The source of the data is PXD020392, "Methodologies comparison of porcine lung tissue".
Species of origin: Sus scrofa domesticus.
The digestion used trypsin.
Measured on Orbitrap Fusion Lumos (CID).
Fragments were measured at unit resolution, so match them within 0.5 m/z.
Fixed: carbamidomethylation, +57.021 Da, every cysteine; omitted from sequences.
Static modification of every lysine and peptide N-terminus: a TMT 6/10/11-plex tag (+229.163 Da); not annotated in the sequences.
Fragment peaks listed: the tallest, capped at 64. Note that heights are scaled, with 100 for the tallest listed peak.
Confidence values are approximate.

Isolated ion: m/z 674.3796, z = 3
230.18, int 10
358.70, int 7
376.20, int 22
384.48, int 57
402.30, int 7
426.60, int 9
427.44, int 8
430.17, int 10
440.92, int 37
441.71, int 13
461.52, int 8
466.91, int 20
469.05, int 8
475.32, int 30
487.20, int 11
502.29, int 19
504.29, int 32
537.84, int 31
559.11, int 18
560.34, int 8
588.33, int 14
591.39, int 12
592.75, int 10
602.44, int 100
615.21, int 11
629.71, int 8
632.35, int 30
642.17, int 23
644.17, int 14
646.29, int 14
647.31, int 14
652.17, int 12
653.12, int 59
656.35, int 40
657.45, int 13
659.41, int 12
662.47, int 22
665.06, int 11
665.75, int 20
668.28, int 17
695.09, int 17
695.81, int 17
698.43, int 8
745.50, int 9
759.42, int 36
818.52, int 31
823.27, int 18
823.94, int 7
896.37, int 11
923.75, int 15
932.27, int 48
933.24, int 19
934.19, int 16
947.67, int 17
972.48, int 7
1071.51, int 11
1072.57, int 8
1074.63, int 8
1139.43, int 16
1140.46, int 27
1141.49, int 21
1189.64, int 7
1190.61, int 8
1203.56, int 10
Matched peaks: 602.44 b7(2+); 653.12 y9(2+); 932.27 b4; 759.42 b9(2+); 504.29 y2; 818.52 y4; 537.84 b6(2+); 632.35 y3; 376.20 y1; 466.91 b4(2+); 933.24 b4 M+1; 502.29 b5(2+); 823.27 b10(2+); 947.67 y5; 695.81 b8(2+); 487.20 y2-NH3; 1203.56 b7; 1074.63 b6; 698.43 b2-H2O; 402.30 b3(2+); 358.70 b2(2+)
Proposed peptides:
1) KESEAAEWQQK - 99%
Formula: C81[13C]12H148N19[15N]3O27; Monoisotopic mass: 2020.1198 Da; Error: -1.4 ppm; Share of listed intensity explained: 45%; Backbone bonds with an ion: 9 of 10; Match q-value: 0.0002; From protein: Moesin (MSN, P26042); Organism: Sus scrofa